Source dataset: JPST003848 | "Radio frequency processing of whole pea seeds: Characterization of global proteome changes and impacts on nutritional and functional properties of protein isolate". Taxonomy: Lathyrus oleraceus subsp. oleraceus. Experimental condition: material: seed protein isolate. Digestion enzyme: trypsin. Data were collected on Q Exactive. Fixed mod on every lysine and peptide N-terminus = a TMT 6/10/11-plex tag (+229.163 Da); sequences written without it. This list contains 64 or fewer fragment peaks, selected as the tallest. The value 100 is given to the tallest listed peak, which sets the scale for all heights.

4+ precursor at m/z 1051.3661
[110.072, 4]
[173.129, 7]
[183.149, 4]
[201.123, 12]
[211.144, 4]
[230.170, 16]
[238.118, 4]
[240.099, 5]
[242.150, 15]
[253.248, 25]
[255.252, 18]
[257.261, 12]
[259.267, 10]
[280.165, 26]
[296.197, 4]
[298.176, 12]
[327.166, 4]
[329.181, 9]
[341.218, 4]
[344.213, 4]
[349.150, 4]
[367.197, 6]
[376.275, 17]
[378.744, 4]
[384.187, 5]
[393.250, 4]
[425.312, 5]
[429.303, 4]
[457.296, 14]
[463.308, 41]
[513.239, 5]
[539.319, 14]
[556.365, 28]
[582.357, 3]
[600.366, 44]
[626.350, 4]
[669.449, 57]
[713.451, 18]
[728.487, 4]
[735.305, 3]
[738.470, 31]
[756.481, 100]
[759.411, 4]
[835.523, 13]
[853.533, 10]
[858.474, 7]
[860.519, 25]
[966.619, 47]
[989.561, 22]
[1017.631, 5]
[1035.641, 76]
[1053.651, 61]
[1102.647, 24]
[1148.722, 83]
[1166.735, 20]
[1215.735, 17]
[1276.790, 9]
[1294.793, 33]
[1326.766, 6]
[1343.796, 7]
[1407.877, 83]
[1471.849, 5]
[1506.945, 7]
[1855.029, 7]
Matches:
1. NIVLSPLSLQLVLSIIAAGSEGPTQQQLLEFLHSK (99%)
Modifications: only the fixed ones; Formula: C186[13C]8H323N45[15N]2O55; Monoisotopic mass: 4201.4132 Da; Precursor error: +5.3 ppm; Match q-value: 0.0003; From protein: Serpin domain-containing protein (KIW84_051541, A0A9D4WMC9); Position in protein: 31-65; Neutral mass: 4201.435 Da; Stretches of unproven order: L13-E21, G22-Q25
Ion assignments: 110.072 [H immonium]; 173.129 [int(LS-CO)]; 183.149 [int(PL-CO)]; 201.123 [int(LS)]; 211.144 [int(PL)]; 230.170 [whole tag]; 242.150 [int(LQ)]; 280.165 [int(LSP-H2O)]; 298.176 [int(LSP)]; 327.166 [int(PTQ)]; 329.181 [int(SLQ)]; 341.218 [int(QLV)]; 344.213 [b1]; 376.275 [y1]; 384.187 [int(GPTQ)]; 429.303 [a2]; 457.296 [b2]; 463.308 [y2]; 539.319 [int(PLSLQ)]; 556.365 [b3]; 582.357 [y3-H2O]; 600.366 [y3]; 669.449 [b4]; 713.451 [y4]; 728.487 [a5]; 738.470 [b5-H2O]; 756.481 [b5]; 835.523 [b6-H2O]; 853.533 [b6]; 860.519 [y5]; 966.619 [b7]; 989.561 [y6]; 1035.641 [b8-H2O]; 1053.651 [b8]; 1102.647 [y7]; 1148.722 [b9-H2O]; 1166.735 [b9]; 1215.735 [y8]; 1276.790 [b10-H2O]; 1294.793 [b10]; 1326.766 [y9-NH3]; 1343.796 [y9]; 1407.877 [b11]; 1471.849 [y10]; 1506.945 [b12]; 1855.029 [y14]